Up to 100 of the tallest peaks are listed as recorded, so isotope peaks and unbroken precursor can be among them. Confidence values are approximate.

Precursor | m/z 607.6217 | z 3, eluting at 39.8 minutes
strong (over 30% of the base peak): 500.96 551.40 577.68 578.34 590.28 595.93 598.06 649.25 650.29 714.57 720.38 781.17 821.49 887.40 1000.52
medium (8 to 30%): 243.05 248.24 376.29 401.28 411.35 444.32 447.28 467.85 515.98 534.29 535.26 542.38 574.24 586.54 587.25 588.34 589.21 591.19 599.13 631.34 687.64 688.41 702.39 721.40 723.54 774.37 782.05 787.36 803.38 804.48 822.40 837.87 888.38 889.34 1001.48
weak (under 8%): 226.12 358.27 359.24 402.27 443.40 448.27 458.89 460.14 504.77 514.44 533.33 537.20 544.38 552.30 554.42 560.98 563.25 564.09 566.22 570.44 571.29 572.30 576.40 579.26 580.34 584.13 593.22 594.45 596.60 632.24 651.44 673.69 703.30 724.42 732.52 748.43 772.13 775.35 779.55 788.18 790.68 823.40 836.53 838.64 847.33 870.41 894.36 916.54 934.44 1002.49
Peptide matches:
* NQDTEDALLTADSAQTK: very strong
Calculated mass: 1819.8436 Da
Error: -0.2 ppm
Share of listed intensity explained: 57%
Bond coverage: 12 of 16
Source protein: Zinc finger protein 217 (ZNF217, O75362)
Residues: 539-555
Neutral mass: 1819.843 Da
Order not shown by the fragments: N1-Q2, T4-A7
Peak labels:
- 226.12: b2-NH3
- 243.05: b2
- 248.24: y2
- 359.24: y3-NH3
- 376.29: y3
- 411.35: y8 2+
- 444.32: b8 2+
- 447.28: y4
- 448.27: y4 isotope
- 467.85: y9 2+
- 500.96: b9 2+
- 534.29: y5
- 535.26: y5 isotope
- 542.38: b10-H2O 2+
- 551.40: b10 2+
- 631.34: y6-H2O
- 632.24: y6-H2O isotope
- 649.25: y6
- 650.29: y6 isotope
- 702.39: y7-H2O
- 714.57: b14-H2O 2+
- 720.38: y7
- 721.40: y7 isotope
- 723.54: b14 2+ or y14-H2O 2+
- 732.52: y14 2+
- 774.37: b7
- 775.35: b7 isotope
- 787.36: b15 2+
- 803.38: y8-H2O
- 804.48: y8-H2O isotope
- 821.49: y8
- 822.40: y8 isotope
- 837.87: b16 2+
- 887.40: b8
- 888.38: b8 isotope
- 934.44: y9
- 1000.52: b9
- 1001.48: b9 isotope

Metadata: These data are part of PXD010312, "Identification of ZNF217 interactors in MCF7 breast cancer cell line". Source species: Homo sapiens. Sample conditions: strain: MCF7; material: cells; treatment: pull-down with anti-ZNF217 antibody (RIME). The digesting enzyme was trypsin. The measurements used LTQ Orbitrap as the mass spectrometer and CID for fragmentation. Expect fragment mass errors of up to 0.5 m/z.